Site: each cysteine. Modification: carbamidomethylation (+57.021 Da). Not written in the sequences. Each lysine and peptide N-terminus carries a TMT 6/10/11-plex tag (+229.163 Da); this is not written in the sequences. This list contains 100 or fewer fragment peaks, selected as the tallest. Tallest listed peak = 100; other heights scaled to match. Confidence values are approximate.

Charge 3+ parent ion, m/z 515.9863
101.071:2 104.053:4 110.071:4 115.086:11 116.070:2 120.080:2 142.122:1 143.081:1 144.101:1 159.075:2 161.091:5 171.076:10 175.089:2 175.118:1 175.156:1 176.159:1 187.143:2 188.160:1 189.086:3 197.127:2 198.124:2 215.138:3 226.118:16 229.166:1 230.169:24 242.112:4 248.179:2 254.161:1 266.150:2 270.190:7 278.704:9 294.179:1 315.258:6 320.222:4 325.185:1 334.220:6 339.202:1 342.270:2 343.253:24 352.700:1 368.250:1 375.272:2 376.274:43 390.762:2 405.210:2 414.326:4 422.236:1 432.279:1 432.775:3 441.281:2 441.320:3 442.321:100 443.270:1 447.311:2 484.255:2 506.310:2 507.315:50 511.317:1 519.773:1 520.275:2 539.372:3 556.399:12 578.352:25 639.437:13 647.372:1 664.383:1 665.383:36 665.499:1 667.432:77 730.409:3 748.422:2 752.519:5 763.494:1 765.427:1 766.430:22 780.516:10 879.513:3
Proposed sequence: IVPQITSAMK, probability 0.99
Modifications: only the fixed ones | Formula: C64[13C]8H126N14[15N]2O18S | Matched intensity: 81% | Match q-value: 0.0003 | From protein: DNA topoisomerase 2-beta (TOP2B, O42131) | Species: Gallus gallus | Measured neutral mass: 1544.937 Da
Peak annotations: {"442.321": "b2", "667.432": "b4", "507.315": "y2", "376.274": "y1", "665.383": "y4", "578.352": "y3", "230.169": "intact tag", "343.253": "b1", "766.430": "y5", "226.118": "int(PQ)", "639.437": "a4", "171.076": "int(TS-H2O)", "780.516": "b5", "315.258": "a1", "161.091": "int(TS-CO)", "752.519": "a5", "414.326": "a2", "104.053": "immonium M", "215.138": "int(IT)", "539.372": "b3", "189.086": "int(TS)", "879.513": "y6", "197.127": "int(VP)", "101.071": "immonium Q", "159.075": "int(SA)", "198.124": "int(PQ-CO)", "187.143": "int(IT-CO)", "748.422": "y5-H2O", "647.372": "y4-H2O", "763.494": "b5-NH3", "254.161": "y2 2+", "325.185": "int(VPQ)", "339.202": "int(PQI)"}

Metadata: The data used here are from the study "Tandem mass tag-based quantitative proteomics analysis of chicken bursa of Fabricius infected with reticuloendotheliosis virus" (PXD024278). The sample was sourced from Gallus gallus. Conditions of this sample: strain: specific-pathogen-free chicken; material: bursa of Fabricius; fraction: 5. Enzyme: trypsin. Spectra were recorded on Q Exactive Plus using HCD fragmentation.